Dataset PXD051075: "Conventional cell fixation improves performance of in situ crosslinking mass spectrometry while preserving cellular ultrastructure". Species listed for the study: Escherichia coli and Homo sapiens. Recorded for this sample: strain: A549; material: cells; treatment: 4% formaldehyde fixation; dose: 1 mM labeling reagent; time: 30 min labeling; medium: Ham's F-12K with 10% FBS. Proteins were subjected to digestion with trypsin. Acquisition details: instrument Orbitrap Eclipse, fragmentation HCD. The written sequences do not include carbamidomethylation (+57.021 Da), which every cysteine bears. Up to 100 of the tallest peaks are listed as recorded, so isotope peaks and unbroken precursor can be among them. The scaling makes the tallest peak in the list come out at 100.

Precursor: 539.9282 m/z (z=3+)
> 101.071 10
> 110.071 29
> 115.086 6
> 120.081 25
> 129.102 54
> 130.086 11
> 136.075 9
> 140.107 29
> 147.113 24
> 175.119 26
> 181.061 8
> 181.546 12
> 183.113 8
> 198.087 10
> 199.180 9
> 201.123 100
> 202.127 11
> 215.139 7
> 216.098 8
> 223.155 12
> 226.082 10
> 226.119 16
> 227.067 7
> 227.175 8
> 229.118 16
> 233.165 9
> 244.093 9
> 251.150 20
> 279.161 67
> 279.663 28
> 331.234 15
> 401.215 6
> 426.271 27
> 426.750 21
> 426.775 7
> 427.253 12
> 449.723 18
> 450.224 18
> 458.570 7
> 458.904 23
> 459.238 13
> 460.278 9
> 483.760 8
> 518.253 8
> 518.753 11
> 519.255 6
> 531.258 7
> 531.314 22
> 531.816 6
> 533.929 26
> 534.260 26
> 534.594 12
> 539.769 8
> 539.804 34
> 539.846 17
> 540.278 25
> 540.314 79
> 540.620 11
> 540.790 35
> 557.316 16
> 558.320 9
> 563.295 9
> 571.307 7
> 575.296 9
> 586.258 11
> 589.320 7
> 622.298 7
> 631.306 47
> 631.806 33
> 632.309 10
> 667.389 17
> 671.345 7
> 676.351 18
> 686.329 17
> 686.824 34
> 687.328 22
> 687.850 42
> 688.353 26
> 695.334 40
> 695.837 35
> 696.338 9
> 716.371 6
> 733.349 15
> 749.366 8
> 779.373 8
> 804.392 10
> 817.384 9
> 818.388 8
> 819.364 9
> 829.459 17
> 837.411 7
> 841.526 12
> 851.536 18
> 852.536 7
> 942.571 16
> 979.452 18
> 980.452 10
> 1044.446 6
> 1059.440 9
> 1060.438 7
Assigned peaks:
201.123	a2
129.102	y1-H2O
631.306	y10(2+)
695.334	y11(2+)
695.837	y11(2+) 13C
686.824	y11-NH3(2+)
631.806	y10(2+) 13C
534.260	prec-H2O(3+) 13C
533.929	prec-H2O(3+)
147.113	y1
687.328	y11-NH3(2+) 13C
676.351	y5
686.329	y11-H2O(2+)
229.118	b2
331.234	y2
534.594	prec-H2O(3+) 13C2
130.086	y1-NH3
202.127	a2 13C
632.309	y10(2+) 13C2
101.071	imm Q
696.338	y11(2+) 13C2
460.278	y3
589.320	y4
622.298	y10-H2O(2+)
571.307	y4-H2O
Suggested sequence: DLQGRDEQSEEK(prop)K - probable
Modifications: propionylation on K12 | Elemental formula: C65H108N20O28 | Precursor mass error: -0.9 ppm | Intensity explained: 34% | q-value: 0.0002 | Taxon: Homo sapiens | Order not shown by the fragments: D1-L2, G4-Q8